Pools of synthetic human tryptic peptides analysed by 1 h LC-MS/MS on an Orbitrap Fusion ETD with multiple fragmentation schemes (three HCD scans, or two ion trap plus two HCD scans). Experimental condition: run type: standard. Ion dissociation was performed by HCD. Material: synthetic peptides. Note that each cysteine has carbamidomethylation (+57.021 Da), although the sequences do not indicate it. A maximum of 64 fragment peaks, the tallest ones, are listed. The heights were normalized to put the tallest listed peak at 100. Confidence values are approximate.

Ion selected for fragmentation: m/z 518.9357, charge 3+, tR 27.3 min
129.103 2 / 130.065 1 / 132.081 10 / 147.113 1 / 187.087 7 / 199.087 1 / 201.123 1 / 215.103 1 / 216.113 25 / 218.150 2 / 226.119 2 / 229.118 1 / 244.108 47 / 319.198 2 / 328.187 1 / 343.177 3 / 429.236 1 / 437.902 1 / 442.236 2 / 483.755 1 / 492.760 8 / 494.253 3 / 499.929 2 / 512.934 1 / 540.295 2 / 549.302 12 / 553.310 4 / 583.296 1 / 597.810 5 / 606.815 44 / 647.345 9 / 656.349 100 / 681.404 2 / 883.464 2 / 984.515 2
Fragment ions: 147.113 [y1 +K]; 218.150 [y2 +A]; 319.198 [y3 +T]; 553.310 [y5 +PH]; 681.404 [y6 +K]; 883.464 [y8 +SD]; 442.236 [y8(2+)]; 984.515 [y9 +T]; 492.760 [y9(2+)]; 549.302 [y10(2+) +L]; 606.815 [y11(2+) +D]; 656.349 [y12(2+) +V]; 437.902 [y12(3+)]; 499.929 [y13(3+) +W]; 244.108 [b2 +GW]; 343.177 [b3 +V]; 129.103 [y1-18]; 201.123 [y2-17]; 483.755 [y9-18(2+)]; 540.295 [y10-18(2+)]; 597.810 [y11-18(2+)]; 647.345 [y12-18(2+)]; 216.113 [a2]; 512.934 [parent-18(3+)]; 215.103 [int(VD)]; 229.118 [int(DL)]; 328.187 [int(VDL)]; 429.236 [int(VDLT)]
Top candidate: GWVDLTSDKPHTAK
Certainty: high, 99%
PTMs: none
Calculated monoisotopic mass: 1553.7838 Da
Mass error: +0.9 ppm
Explained intensity: 92%
Cleavages seen: 11 of 13
Precursor neutral mass: 1553.785 Da